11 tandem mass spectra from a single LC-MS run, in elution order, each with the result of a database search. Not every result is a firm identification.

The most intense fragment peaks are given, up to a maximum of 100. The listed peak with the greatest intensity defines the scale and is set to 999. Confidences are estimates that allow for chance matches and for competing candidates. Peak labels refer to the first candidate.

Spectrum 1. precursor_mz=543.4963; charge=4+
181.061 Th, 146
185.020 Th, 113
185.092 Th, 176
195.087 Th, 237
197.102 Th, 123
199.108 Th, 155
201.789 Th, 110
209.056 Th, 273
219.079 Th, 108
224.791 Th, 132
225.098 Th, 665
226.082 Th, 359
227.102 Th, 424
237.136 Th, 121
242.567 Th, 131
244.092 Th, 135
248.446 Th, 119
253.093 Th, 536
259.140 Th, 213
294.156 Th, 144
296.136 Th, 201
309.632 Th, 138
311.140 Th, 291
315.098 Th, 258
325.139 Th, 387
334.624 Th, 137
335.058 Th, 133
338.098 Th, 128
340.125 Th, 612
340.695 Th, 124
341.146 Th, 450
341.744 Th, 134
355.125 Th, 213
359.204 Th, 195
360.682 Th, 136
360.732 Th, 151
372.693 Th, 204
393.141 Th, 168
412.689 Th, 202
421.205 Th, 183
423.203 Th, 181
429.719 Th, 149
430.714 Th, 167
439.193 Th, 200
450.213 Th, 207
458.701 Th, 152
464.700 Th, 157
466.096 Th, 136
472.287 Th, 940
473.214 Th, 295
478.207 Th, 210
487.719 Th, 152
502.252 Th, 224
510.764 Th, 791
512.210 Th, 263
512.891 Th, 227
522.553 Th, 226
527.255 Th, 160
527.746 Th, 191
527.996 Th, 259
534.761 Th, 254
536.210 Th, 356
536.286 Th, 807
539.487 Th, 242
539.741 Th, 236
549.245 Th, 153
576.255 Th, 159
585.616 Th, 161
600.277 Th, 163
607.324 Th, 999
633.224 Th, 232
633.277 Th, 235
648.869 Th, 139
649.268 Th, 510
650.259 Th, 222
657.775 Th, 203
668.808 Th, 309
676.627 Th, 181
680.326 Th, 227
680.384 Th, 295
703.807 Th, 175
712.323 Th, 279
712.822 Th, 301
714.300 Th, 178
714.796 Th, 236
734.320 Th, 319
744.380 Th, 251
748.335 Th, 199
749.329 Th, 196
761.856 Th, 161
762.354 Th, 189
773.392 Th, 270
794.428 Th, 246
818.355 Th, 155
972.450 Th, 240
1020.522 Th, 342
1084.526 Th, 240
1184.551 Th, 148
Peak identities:
y3 +M(ox)TR: 423.203
y4 +L: 536.286
y5 +A: 607.324
y6 +H: 744.380
y6++: 372.693
y7++ +N: 429.719
y9 +PE: 1084.526
y10++ +D: 600.277
y11++ +H: 668.808
y12++ +S: 712.323
y13++ +V: 761.856
b5: 512.210
b6 +H: 649.268
b6++: 325.139
b7 +V: 748.335
b13++: 714.300
b15++ +HA: 818.355
y2-NH3: 259.140
y3-CH4SO: 359.204
y4-CH4SO: 472.287
y6-CH4SO: 680.384
y6-CH4SO++: 340.695
y7-CH4SO: 794.428
y7-NH3++: 421.205
y9-CH4SO: 1020.522
y12-CH4SO++: 680.326
y12-NH3++: 703.807
b2-H2O: 225.098
b2-NH3: 226.082
b3-NH3: 355.125
b9-NH3++: 478.207
int(GHV): 294.156
int(SHD): 340.125
int(PEN): 341.146
int(VSHD): 439.193
int(PENHA): 549.245
y12++ iso1: 712.822
b13++ iso1: 714.796
y13++ iso1: 762.354
Putative peptide: QNET(-h2o)GHVSHDPENHALM(ox)TR (moderate); or QNE(-h2o)TGHVSHDPENHALM(ox)TR (very low)
Too few site-determining ions to place the modification firmly.
Observed mass: 2169.956 Da

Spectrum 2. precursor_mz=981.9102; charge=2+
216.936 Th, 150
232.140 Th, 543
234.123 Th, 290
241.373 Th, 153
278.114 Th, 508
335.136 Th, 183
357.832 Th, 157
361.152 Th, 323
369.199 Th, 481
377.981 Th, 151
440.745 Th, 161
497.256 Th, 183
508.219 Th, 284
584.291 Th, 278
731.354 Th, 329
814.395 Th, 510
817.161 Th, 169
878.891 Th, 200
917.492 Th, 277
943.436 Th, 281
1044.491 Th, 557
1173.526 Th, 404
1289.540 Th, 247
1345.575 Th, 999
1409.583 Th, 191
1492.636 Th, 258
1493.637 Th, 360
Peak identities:
y2 +GR: 232.140
y3 +H: 369.199
y4 +Q: 497.256
y5 +S: 584.291
y6 +F: 731.354
y12: 1409.583
y7-CH4SO: 814.395
y8-CH4SO: 943.436
y9-CH4SO: 1044.491
y10-CH4SO: 1173.526
y12-CH4SO: 1345.575
y13-CH4SO: 1492.636
int(GYN): 335.136
y13-CH4SO iso1: 1493.637
Putative peptide: AGYNFGDETEM(ox)FSQHGR selected as M+1 (high)
Intensity explained: 64% | Bond coverage: 6 of 16 | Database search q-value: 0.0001 | Observed mass: 1961.806 Da (M+1 peak)

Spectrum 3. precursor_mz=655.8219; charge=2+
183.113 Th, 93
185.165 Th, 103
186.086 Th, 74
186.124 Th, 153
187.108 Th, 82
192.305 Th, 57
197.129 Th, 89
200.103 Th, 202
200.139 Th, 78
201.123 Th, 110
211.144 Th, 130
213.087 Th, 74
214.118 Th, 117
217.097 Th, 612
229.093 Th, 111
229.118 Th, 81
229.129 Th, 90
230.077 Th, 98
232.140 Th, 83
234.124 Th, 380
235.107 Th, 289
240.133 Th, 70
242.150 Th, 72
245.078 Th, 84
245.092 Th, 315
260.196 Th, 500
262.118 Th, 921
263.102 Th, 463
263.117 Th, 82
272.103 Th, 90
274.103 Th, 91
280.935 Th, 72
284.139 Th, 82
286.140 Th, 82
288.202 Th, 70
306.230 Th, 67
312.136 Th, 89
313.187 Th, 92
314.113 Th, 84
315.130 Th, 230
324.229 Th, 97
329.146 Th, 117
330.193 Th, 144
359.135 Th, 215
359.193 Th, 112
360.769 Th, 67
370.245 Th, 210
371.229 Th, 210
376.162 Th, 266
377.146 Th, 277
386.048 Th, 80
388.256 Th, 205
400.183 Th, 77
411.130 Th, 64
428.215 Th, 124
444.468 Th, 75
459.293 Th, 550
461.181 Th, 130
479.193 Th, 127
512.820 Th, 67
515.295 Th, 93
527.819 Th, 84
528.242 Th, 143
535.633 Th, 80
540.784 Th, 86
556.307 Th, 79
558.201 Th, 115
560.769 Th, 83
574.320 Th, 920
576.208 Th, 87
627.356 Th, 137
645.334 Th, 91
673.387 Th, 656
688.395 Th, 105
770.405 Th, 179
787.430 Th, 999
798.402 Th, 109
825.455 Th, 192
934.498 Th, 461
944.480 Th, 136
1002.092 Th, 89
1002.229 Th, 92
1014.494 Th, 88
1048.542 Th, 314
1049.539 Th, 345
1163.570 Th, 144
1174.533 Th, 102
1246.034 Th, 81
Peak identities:
y2 +LK: 260.196
y3 +Q: 388.256
y4 +A: 459.293
y5 +D: 574.320
y6 +V: 673.387
y7 +N: 787.430
y8 +F: 934.498
y10 +NN(deam): 1163.570
b2 +FN: 262.118
b3 +N(deam): 377.146
y3-H2O: 370.245
y3-NH3: 371.229
y5-H2O: 556.307
y7-NH3: 770.405
b2-NH3: 245.092
b3-H2O: 359.135
a2: 234.124
int(NV-CO): 186.124
int(AQ): 200.103
int(NV): 214.118
int(NN(deam)): 230.077
int(N(deam)F-CO): 235.107
int(QL): 242.150
int(N(deam)F): 263.102
int(VDA): 286.140
int(AQL): 313.187
int(DAQ): 315.130
int(NVD): 329.146
int(NVDA): 400.183
int(DAQL): 428.215
Putative peptide: FNN(deam)FNVDAQLK (moderate); or FN(deam)NFNVDAQLK (very low)
Too few site-determining ions to place the modification firmly.
Observed mass: 1309.629 Da

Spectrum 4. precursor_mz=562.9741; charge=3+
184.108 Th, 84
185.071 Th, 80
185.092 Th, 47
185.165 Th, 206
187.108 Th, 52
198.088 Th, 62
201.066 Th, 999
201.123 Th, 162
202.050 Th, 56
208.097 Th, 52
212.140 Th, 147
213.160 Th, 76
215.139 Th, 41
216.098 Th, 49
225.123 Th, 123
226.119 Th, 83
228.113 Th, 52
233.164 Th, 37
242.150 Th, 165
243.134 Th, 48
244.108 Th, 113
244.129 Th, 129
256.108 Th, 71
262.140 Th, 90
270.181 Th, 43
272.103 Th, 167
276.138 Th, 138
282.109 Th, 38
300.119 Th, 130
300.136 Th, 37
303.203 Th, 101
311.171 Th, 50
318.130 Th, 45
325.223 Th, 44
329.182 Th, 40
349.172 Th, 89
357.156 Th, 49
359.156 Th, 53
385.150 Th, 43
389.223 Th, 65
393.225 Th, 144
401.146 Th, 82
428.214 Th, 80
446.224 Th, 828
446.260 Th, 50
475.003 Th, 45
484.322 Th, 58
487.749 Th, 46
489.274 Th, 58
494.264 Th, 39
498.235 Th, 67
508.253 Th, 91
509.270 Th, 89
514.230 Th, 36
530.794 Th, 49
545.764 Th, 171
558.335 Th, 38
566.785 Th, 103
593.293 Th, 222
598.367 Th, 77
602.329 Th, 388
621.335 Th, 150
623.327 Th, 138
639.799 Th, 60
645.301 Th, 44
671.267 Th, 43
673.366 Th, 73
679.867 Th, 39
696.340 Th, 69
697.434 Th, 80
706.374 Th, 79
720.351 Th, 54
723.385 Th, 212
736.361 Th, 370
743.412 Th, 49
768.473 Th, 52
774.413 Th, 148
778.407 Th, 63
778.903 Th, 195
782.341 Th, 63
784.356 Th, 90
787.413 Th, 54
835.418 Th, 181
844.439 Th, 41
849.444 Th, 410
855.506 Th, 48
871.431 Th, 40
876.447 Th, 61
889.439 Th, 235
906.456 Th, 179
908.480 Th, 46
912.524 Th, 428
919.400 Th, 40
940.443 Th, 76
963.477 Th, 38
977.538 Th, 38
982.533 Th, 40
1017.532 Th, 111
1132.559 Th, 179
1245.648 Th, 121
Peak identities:
y3 +GVK: 303.203
y5 +PW(ox): 602.329
y6 +A: 673.366
y7 +T: 774.413
y8 +D: 889.439
y9 +K: 1017.532
y9++: 509.270
y10 +D: 1132.559
y10++: 566.785
y11 +L: 1245.648
y11++: 623.327
y12++ +I: 679.867
y13++ +S: 723.385
y14++ +Q: 787.413
b2 +IQ: 242.150
b3 +S: 329.182
y8-H2O: 871.431
y14-H2O++: 778.407
y14-NH3++: 778.903
b2-NH3: 225.123
b3-H2O: 311.171
int(PW(ox)G): 357.156
int(DKD): 359.156
Putative peptide: IQSILDKDTAPW(ox)GVK (low); or IQSILDKDTAP(ox)WGVK (very low)
Too few site-determining ions to place the modification firmly.
Observed mass: 1685.900 Da

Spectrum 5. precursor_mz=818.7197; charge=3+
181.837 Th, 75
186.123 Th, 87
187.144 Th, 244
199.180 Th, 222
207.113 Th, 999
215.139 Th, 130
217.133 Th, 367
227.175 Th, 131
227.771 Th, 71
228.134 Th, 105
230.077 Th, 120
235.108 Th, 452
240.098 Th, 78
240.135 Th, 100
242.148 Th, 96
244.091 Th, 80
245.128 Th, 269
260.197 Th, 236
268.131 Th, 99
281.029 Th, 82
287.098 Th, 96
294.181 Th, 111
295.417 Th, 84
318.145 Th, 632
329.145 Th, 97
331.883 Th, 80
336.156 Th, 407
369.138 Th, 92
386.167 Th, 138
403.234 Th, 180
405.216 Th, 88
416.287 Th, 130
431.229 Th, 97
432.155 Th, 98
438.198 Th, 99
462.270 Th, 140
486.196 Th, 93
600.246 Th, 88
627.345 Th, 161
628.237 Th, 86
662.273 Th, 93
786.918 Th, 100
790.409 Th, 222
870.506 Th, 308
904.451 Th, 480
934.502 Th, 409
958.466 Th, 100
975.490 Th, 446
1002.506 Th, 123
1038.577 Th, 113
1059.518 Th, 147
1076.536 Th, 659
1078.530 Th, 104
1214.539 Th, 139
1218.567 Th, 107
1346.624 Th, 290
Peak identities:
y2 +LK: 260.197
y4 +GV: 416.287
y6 +D(-h2o)N: 627.345
y7 +Y: 790.409
y8 +N: 904.451
y9 +A: 975.490
y10 +T: 1076.536
b2 +SF: 235.108
b3 +T: 336.156
y9-NH3: 958.466
y10-NH3: 1059.518
b3-H2O: 318.145
b4-H2O: 431.229
a2: 207.113
int(TI-CO): 187.144
int(TI): 215.139
int(NI): 228.134
int(DN): 230.077
int(GDN): 287.098
int(DNV): 329.145
int(GDNV): 386.167
Putative peptide: SFTIGDNVDSDNITANYD(-h2o)NGVLK (low)
Observed mass: 2453.137 Da

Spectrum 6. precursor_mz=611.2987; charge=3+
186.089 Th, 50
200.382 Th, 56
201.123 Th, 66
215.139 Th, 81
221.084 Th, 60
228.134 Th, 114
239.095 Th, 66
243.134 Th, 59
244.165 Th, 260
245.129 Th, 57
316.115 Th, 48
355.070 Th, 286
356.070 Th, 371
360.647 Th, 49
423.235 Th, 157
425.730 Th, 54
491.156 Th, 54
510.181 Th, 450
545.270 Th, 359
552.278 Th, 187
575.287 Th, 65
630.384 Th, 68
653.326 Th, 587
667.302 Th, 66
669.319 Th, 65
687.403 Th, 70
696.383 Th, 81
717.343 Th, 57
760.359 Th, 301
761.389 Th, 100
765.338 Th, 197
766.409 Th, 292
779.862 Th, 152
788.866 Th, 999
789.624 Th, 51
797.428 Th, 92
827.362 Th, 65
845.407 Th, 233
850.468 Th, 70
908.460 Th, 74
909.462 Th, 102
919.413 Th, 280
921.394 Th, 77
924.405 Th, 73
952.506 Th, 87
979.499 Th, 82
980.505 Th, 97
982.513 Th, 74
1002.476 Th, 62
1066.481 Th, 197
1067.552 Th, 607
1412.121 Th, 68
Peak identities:
y3 +TFR: 423.235
y4 +E: 552.278
y5 +T: 653.326
y6 +L: 766.409
y9 +PGF: 1067.552
y11++ +E(na)D: 667.302
y13++ +SV: 760.359
y14++ +G: 788.866
y15++ +I: 845.407
b8: 765.338
b10 +PG: 919.413
b11 +F: 1066.481
y14-H2O++: 779.862
int(LT): 215.139
Putative peptide: AAIGSVEDPGFLTETFR with a sodium ion in place of a proton (+21.982 Da); the site is not settled (high)
Observed mass: 1830.874 Da

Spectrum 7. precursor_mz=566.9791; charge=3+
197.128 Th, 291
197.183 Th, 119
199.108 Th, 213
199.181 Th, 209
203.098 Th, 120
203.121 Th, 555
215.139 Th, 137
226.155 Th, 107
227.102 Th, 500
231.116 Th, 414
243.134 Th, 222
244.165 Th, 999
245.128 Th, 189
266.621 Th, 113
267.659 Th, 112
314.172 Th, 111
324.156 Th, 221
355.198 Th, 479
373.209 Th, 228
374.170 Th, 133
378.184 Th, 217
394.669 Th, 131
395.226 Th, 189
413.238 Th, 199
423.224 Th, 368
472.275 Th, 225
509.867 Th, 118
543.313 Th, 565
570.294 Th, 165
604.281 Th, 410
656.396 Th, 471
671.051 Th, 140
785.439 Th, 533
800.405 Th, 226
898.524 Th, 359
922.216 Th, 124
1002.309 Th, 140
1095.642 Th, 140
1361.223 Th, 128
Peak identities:
y2 +PK: 244.165
y3 +E: 373.209
y4 +V: 472.275
y5 +A: 543.313
y6 +I: 656.396
y7 +E: 785.439
y8 +I: 898.524
b2 +MV: 231.116
b3 +F: 378.184
b5 +PE: 604.281
b7 +PV: 800.405
y2-H2O: 226.155
y3-H2O: 355.198
a2: 203.121
int(PV): 197.128
int(PE-CO): 199.108
int(IE-CO): 215.139
int(PE): 227.102
int(IE): 243.134
int(FP): 245.128
int(EIA): 314.172
int(PEP): 324.156
int(FPE): 374.170
int(EIAV): 413.238
int(PEPV): 423.224
Putative peptide: MVFPEPVIEIAVEPK selected as M+1 (very high)
Intensity explained: 81% | Bond coverage: 10 of 14 | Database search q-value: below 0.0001 | Observed mass: 1697.915 Da (M+1 peak)

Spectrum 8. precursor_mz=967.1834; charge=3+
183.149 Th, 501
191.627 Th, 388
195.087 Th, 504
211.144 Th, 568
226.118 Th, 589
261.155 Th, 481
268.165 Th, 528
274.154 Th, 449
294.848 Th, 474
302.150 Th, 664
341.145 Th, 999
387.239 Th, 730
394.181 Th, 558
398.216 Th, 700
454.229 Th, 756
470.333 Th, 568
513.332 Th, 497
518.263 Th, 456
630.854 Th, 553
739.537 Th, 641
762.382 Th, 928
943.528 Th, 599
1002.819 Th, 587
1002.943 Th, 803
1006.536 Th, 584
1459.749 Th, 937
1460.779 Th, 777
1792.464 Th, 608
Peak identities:
y3 +GGK: 261.155
y4 +H: 398.216
y14++: 762.382
b2 +IP: 211.144
b3 +G: 268.165
y10-CH4SO: 1006.536
a2: 183.149
int(PGF): 302.150
int(PQD): 341.145
int(PQDL): 454.229
Putative peptide: IPGFPIVLHGASSVPQDLVQM(ox)INAHGGK selected as M+1 (low)
Observed mass: 2898.528 Da (M+1 peak)

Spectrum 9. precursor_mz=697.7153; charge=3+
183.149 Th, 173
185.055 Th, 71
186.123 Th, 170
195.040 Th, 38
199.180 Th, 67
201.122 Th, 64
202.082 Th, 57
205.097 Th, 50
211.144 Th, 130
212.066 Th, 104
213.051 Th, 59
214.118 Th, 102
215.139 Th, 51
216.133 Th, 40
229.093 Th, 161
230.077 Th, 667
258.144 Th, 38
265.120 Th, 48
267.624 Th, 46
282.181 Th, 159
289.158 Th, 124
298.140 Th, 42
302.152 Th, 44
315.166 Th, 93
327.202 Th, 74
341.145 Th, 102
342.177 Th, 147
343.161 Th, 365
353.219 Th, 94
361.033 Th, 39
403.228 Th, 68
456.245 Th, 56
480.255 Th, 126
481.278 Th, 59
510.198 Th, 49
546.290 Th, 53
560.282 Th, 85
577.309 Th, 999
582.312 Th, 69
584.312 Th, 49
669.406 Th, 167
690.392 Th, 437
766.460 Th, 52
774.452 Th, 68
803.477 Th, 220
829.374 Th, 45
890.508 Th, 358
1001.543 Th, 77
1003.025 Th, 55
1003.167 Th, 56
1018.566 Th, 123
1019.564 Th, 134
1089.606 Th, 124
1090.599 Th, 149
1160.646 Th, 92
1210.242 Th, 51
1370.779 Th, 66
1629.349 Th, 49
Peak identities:
y4: 480.255
y5 +P: 577.309
y5++: 289.158
y6 +L: 690.392
y7 +I: 803.477
y8 +S: 890.508
y9 +Q: 1018.566
y10 +A: 1089.606
y11 +A: 1160.646
y13 +PL: 1370.779
b2 +N(deam)N: 230.077
b3 +I: 343.161
b4 +I: 456.245
y5-NH3: 560.282
b2-H2O: 212.066
b2-NH3: 213.051
a2: 202.082
a3: 315.166
int(PL-CO): 183.149
int(SI): 201.122
int(GF): 205.097
int(PL): 211.144
int(YT): 265.120
int(PLA): 282.181
int(PGF): 302.152
int(PLAA): 353.219
int(PLAAQ): 481.278
y9 iso1: 1019.564
Putative peptide: N(deam)NIIYTPLAAQSILPGFTR selected as M+1 (low); or NN(deam)IIYTPLAAQSILPGFTR selected as M+1 (very low)
Observed mass: 2090.124 Da (M+1 peak)

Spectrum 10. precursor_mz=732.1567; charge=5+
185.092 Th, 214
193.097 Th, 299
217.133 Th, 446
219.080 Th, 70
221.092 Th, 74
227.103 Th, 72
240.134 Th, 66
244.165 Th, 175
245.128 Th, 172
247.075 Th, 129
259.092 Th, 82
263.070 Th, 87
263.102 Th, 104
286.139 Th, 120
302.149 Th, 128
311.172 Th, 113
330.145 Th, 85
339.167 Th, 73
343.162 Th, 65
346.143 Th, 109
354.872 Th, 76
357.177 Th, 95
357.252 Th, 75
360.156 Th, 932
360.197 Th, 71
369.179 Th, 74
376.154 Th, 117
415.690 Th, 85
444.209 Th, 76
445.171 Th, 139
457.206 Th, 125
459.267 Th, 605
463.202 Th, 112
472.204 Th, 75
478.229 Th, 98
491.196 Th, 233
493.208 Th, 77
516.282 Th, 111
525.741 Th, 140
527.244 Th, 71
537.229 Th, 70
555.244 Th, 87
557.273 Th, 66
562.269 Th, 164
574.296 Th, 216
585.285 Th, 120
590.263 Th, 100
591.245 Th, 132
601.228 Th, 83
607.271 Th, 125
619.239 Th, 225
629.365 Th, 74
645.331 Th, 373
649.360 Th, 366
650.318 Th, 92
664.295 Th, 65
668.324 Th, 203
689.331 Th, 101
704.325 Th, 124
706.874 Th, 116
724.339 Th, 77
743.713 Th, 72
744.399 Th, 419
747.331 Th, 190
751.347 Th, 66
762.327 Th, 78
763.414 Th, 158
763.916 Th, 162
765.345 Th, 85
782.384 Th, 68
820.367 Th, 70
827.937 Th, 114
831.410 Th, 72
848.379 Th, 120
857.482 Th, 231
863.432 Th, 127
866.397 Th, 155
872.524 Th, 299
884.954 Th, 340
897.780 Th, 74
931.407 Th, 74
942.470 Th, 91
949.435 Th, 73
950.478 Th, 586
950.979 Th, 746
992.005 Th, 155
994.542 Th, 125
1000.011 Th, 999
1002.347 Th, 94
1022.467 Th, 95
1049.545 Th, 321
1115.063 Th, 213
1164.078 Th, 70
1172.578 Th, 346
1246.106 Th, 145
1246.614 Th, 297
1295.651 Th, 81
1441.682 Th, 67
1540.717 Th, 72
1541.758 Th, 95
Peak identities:
y3 +ANR: 360.197
y4 +V: 459.267
y5 +D: 574.296
y6 +A: 645.331
y7 +V: 744.399
y8 +L: 857.482
y9 +H: 994.542
y11++ +RF: 649.360
y12++ +D: 706.874
y13++ +L: 763.414
y14++ +E: 827.937
y15++ +N: 884.954
y16++ +M: 950.478
y17++ +V: 1000.011
y18++ +V: 1049.545
y19++ +M: 1115.063
y19+++: 743.713
y20++ +D: 1172.578
y21++ +F: 1246.106
y22+++ +P: 863.432
b2 +GY: 221.092
b4 +KE: 478.229
b5 +E: 607.271
b6 +G: 664.295
b7 +T: 765.345
b7-H2O: 747.331
b8-H2O: 848.379
b10-H2O++: 525.741
b15-H2O++: 820.367
a2: 193.097
int(PF-CO): 217.133
int(DM-CO): 219.080
int(PF): 245.128
int(DM): 247.075
int(EE): 259.092
int(FD): 263.102
int(VAD): 286.139
int(NEL-H2O): 339.167
int(DMV): 346.143
int(NEL): 357.177
int(PFD): 360.156
int(KEEG): 444.209
int(NELD): 472.204
int(PFDM): 491.196
int(FDMV): 493.208
int(PFDMV): 590.263
int(PFDMVV): 689.331
y13++ iso1: 763.916
y16++ iso1: 950.979
y21++ iso1: 1246.614
Putative peptide: GYKEEGTTTTPFDMVVMNELDRFHLVADVANR selected as M+1 (very high)
Intensity explained: 68% | Bond coverage: 24 of 31 | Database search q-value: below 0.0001 | Observed mass: 3655.747 Da (M+1 peak)

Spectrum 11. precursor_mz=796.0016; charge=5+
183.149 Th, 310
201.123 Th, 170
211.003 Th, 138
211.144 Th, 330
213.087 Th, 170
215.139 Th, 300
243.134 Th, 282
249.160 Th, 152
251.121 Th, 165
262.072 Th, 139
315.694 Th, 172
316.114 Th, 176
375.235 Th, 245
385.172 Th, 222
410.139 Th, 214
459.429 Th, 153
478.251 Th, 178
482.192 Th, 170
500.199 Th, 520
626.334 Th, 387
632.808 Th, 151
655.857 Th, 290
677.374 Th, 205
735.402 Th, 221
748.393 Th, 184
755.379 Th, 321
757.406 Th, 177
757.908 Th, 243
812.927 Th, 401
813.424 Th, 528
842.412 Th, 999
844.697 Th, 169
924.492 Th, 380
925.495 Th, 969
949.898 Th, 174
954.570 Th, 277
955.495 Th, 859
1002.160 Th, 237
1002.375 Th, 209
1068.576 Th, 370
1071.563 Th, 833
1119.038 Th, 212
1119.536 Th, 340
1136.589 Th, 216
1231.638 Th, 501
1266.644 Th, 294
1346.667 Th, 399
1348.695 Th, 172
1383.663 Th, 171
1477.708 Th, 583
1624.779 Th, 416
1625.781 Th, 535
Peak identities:
y3 +SIR: 375.235
y5 +NH: 626.334
y6 +E: 755.379
y7 +S: 842.412
y8 +L: 955.495
y8++: 478.251
y9 +L: 1068.576
y10 +Y: 1231.638
y11 +D: 1346.667
y12 +M: 1477.708
y13 +F: 1624.779
y19++: 1119.038
b8: 954.570
b12++: 655.857
b14++ +WQ: 812.927
int(AED): 316.114
int(PSAE): 385.172
int(MDY): 410.139
int(PSAED): 500.199
b14++ iso1: 813.424
y19++ iso1: 1119.536
y13 iso1: 1625.781
Putative peptide: LKETVNRLPDGSWQLPSAEDIFMDYLLSENHSIR selected as M+2 (high)
Intensity explained: 54% | Bond coverage: 14 of 33 | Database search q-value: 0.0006 | Observed mass: 3974.972 Da (M+2 peak)

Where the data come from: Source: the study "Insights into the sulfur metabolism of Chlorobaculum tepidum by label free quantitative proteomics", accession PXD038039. organism=Chlorobaculum tepidum TLS. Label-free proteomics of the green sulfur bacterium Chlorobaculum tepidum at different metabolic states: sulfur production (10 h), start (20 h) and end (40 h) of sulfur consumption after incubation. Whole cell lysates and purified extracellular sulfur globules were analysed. Recorded for this sample: material: whole cell lysate; time: 40 hours post incubation. The protease here was trypsin. Fragmentation | HCD.